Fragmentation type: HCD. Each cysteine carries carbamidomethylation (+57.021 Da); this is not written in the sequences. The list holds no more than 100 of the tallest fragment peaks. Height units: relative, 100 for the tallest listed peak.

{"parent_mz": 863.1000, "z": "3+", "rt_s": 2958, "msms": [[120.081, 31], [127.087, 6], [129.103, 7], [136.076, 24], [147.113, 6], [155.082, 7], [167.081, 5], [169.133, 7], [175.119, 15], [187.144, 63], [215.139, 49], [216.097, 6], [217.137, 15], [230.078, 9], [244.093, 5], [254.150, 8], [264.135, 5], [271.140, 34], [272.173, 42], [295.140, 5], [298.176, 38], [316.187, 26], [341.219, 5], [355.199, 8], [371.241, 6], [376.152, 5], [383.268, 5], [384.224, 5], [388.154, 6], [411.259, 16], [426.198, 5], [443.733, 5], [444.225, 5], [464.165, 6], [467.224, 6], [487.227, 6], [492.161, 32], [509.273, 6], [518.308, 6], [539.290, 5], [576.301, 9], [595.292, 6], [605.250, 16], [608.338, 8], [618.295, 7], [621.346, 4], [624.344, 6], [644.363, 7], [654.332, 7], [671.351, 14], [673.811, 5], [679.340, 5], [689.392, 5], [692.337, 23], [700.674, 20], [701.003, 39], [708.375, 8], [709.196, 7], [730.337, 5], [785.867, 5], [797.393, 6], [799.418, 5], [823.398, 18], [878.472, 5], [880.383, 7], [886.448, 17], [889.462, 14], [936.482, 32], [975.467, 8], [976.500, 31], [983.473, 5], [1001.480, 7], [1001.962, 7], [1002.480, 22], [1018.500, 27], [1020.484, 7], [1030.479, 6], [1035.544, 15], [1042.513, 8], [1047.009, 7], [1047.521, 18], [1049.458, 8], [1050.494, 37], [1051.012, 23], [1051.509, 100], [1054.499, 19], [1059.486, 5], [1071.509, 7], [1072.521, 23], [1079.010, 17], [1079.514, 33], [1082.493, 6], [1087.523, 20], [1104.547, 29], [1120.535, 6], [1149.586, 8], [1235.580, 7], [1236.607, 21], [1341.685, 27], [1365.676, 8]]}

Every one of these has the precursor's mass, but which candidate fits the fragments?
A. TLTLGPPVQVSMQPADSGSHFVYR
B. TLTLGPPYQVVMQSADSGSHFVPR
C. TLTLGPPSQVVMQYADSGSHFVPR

Answer: C
b and y ions with a match: 7 for A, 12 for B and 14 for C.

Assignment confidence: 99%
Peak identities: 120.081 [immonium F] | 136.076 [immonium Y] | 175.119 [y1] | 187.144 [a2] | 215.139 [b2] | 272.173 [y2] | 298.176 [b3-H2O] | 316.187 [b3] | 371.241 [y3] | 411.259 [b4-H2O] | 443.733 [y8 2+] | 509.273 [PPSQV internal] | 518.308 [y4] | 608.338 [PPSQVV internal] | 618.295 [y11 2+] | 673.811 [y12-NH3 2+] | 799.418 [y7] | 878.472 [b9-NH3] | 886.448 [y8] | 983.473 [y9-H2O] | 1001.480 [y9] | 1042.513 [y19-H2O 2+] | 1051.509 [y19 2+] | 1054.499 [y10-H2O] | 1071.509 [y20-NH3 2+] | 1072.521 [y10] | 1235.580 [y11]